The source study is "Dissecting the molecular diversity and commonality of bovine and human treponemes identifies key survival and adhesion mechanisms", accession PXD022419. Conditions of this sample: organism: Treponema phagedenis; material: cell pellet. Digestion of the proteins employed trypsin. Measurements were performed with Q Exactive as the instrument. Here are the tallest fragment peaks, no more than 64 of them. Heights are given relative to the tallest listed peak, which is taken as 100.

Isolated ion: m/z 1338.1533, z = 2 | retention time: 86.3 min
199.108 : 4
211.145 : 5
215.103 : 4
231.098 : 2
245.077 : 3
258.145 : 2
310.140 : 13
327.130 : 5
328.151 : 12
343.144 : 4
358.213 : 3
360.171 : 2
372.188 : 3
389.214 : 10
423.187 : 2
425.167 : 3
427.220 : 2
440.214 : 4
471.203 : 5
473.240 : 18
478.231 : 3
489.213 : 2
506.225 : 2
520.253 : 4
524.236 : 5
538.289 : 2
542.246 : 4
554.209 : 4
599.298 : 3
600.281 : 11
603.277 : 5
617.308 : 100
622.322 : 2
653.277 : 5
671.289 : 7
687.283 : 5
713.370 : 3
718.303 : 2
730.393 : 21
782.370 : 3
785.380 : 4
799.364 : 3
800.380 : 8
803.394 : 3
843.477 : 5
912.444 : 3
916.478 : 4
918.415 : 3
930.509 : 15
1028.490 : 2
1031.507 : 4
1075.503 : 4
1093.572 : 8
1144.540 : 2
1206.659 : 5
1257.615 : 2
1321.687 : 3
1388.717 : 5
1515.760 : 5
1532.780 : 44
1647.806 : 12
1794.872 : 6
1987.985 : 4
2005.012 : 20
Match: VDEPTEPLFDPNDLYSLLPMNQK
Posterior probability: 0.99
Other possibilities: -
PTMs: none; Chemical formula: C120H183N27O40S; Theoretical neutral mass: 2674.2836 Da; Matched intensity: 84%; Bonds covered: 15 of 22; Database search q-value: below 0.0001; Precursor neutral mass: 2674.292 Da; Residues the ladder does not order: V1-D2, E3-T5, P7-L8, P11-N12, N21-K23
Peaks accounted for:
389.214 y3 +NQK
520.253 y4 +M
617.308 y5 +P
730.393 y6 +L
843.477 y7 +L
930.509 y8 +S
1093.572 y9 +Y
1206.659 y10 +L
1321.687 y11 +D
1532.780 y13 +PN
1647.806 y14 +D
1794.872 y15 +F
2005.012 y17 +PL
215.103 b2 +VD
542.246 b5 +EPT
671.289 b6 +E
1028.490 b9 +PLF
258.145 y2-NH3
372.188 y3-NH3
600.281 y5-NH3
713.370 y6-NH3
1515.760 y13-NH3
1987.985 y17-NH3
423.187 b4-H2O
524.236 b5-H2O
653.277 b6-H2O
199.108 internal-PT
211.145 internal-PL
231.098 internal-TE
245.077 internal-DE
310.140 internal-EPT-H2O
327.130 internal-DPN
328.151 internal-EPT
343.144 internal-PMN
358.213 internal-PLF
440.214 internal-PNDL
471.203 internal-PMNQ
473.240 internal-PLFD
506.225 internal-NDLY
538.289 internal-PTEPL
603.277 internal-PNDLY